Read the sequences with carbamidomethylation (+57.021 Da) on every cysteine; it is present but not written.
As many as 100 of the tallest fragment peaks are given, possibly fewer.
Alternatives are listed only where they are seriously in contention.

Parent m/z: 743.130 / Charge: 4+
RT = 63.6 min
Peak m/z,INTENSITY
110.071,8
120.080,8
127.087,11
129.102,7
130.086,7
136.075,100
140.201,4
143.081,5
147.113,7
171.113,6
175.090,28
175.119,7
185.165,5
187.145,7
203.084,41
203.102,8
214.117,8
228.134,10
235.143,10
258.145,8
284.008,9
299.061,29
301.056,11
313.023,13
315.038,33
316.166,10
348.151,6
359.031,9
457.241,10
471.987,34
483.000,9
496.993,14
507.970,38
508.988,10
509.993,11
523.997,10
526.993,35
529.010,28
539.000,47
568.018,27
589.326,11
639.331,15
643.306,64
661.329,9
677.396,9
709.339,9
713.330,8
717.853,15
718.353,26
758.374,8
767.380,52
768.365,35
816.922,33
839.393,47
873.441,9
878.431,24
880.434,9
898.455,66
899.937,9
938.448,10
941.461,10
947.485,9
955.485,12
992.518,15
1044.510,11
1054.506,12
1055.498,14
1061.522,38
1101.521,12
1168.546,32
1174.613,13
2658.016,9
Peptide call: TGVGAAVIDNYLYVVGGHSGSSYLNTVQK
Probability: 0.90
Molecular formula: C132H205N35O43; Monoisotopic mass: 2968.4931 Da; Share of listed intensity explained: 31%; Source protein: Kelch-like protein 28 (KLHL28, Q9NXS3); Order taken from the database: T1-V3, G4-A6, V7-N10, G16-L24, N25-Q28
Interpreted peaks: 110.071 -> H immonium | 129.102 -> y1-H2O | 130.086 -> y1-NH3 | 136.075 -> Y immonium | 147.113 -> y1 | 214.117 -> int GVG | 228.134 -> int VGA | 258.145 -> b3 | 457.241 -> b6 | 589.326 -> y5 | 709.339 -> y14-NH3++ | 717.853 -> y14++ | 758.374 -> y15-H2O++ | 767.380 -> y15++ | 816.922 -> y16++ | 898.455 -> b10 | 1044.510 -> b11-NH3 | 1061.522 -> b11 | 1174.613 -> b12

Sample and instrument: Sample source (organism): Homo sapiens. The enzyme used for digestion was trypsin. Note that fragmentation was by HCD.